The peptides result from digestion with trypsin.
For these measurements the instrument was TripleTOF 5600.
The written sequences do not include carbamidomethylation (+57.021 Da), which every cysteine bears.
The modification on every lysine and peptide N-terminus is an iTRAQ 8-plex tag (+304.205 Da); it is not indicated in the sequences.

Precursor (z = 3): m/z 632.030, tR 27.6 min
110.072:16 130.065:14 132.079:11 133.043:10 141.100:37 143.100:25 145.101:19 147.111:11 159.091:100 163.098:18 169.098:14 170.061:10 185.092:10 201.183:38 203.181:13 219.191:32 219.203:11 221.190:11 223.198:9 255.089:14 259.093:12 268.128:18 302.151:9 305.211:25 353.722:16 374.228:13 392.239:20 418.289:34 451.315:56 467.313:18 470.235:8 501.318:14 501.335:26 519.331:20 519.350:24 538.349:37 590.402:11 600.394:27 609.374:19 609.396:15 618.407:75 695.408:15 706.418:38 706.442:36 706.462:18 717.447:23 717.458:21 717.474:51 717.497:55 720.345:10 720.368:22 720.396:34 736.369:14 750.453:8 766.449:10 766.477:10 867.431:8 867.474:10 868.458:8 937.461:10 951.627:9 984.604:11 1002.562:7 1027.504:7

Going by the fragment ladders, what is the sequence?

The precursor appears at m/z 632.030 with charge 3+; its neutral mass is 1893.068 Da.

Reading the y ions from the C-terminus, with water plus a proton (19.018) as the start:
y1 451.315: +432.297 = K(+304.21)
y2 538.349: +87.034 = S
y3 609.396: +71.047 = A
y4 706.442: +97.046 = P
Subtract the last y ion from the whole peptide (MH+): 1187.63 = a gap of unknown composition

b fragments, read from the N-terminus, starting with one proton (1.007):
b1 418.289: +417.282 = L/I with the terminal +304.21
b2 519.350: +101.061 = T
b3 618.407: +99.057 = V
b4 717.474: +99.067 = V

Joining the ladders at b 717.474 and y 706.442: 471.17 = a gap of unknown composition

These singly charged ions give only part of the sequence: LTVV[471.17]PASK. Any L could be I.

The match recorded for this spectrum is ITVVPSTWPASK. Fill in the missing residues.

471.17 = PSTW (calculated 471.212)
Its calculated mass is 1893.119 Da, and the precursor gives 1893.068.

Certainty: high, 99%
Identified fragments:
m/z 159.091: imm(W)
m/z 618.407: b3
m/z 451.315: y1
m/z 717.474: b4
m/z 538.349: y2
m/z 706.442: y4
m/z 418.289: b1
m/z 600.394: b3-H2O
m/z 501.335: b2-H2O
m/z 305.211: intact tag
m/z 519.350: b2
m/z 353.722: y4++
m/z 609.396: y3
m/z 984.604: b7-H2O
m/z 590.402: a3